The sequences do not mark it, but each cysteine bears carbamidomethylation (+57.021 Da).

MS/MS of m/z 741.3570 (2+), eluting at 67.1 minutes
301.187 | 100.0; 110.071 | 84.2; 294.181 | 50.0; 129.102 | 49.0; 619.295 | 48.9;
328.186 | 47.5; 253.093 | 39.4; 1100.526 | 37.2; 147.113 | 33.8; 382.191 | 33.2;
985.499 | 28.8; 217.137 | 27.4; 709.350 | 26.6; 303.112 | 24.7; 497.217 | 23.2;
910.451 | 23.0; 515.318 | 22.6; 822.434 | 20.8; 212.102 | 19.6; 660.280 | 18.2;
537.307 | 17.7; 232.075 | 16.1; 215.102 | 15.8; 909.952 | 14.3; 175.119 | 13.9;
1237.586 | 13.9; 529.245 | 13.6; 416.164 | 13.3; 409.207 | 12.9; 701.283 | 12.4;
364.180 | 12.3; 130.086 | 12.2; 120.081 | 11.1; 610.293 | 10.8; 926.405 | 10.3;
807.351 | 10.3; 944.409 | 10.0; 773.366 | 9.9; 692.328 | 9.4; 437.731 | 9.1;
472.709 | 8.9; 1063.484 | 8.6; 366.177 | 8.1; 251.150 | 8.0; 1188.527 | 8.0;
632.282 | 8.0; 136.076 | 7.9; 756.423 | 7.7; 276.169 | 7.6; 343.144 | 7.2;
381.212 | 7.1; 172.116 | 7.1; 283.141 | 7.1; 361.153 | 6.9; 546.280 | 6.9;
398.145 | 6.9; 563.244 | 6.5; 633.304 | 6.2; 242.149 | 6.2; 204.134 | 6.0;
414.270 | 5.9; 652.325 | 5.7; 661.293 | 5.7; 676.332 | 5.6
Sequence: MLHDYIGDKDFK
ID confidence: firm, 99%
Competing matches: nothing close
Modifications: none | Formula: C67H100N16O20S | Intensity explained: 58% | Bond coverage: 10 of 11 | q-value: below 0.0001 | Stretches of unproven order: M1-L2
Peak identities: Imm-H (110.071), Imm-F (120.081), y1-H2O (129.102), y1-NH3 (130.086), Imm-Y (136.076), y1 (147.113), a2 (217.137), int(LH) (251.150), int(HD) (253.093), y2-H2O (276.169), y2 (294.181), b3-H2O (364.180), int(LHD) (366.177), b3 (382.191), y3 (409.207), b4 (497.217), y4 (537.307), y10-H2O 2+ (610.293), y10 2+ (619.295), a5 (632.282), y5 (652.325), b5 (660.280), y6-NH3 (692.328), y6 (709.350), b6 (773.366), y7 (822.434), y8 (985.499), y9 (1100.526), b10 (1188.527), y10 (1237.586)

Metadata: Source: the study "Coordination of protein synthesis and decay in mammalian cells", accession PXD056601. The sample derives from Mus musculus. Cleaved with trypsin. Instrument and fragmentation method: Orbitrap Exploris 480, HCD.